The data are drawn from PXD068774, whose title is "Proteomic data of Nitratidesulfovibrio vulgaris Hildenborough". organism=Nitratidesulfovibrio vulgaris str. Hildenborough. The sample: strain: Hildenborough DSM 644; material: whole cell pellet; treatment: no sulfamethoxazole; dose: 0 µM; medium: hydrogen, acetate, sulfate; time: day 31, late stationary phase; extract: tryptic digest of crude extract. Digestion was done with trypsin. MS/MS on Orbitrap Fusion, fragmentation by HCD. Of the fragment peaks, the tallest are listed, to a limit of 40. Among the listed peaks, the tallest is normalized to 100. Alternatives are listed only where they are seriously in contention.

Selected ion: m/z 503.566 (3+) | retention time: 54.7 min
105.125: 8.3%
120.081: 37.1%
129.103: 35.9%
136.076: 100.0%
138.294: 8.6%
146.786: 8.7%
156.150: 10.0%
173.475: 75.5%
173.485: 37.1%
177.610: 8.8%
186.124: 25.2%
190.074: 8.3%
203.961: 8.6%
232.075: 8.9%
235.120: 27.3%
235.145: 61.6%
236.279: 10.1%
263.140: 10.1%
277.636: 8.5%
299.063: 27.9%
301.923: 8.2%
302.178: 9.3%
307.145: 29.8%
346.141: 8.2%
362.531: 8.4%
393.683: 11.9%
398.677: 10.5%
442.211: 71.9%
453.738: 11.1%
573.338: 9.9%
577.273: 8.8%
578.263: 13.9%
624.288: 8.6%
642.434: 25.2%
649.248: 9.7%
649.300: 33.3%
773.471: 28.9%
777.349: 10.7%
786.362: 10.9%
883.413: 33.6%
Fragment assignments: 307.145 = y2, 578.263 = y5, 649.300 = y6, 786.362 = y7, 393.683 = y7(2+), 883.413 = y8, 442.211 = y8(2+), 263.140 = b2, 129.103 = y1-H2O, 235.145 = a2, 235.120 = internal PH, 577.273 = internal PHAAAE, 120.081 = imm F, 136.076 = imm Y
Peptide: YVFTDPHAAAEC[Carbamidomethyl]K
Confidence: 99%
Alternative assignments: none
Elemental formula: C67H97N17O21S
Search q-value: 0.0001
Protein match: Anaerobic glycerol-3-phosphate dehydrogenase, A subunit, putative (DVU_1940, Q72AQ2)
Organism: Nitratidesulfovibrio vulgaris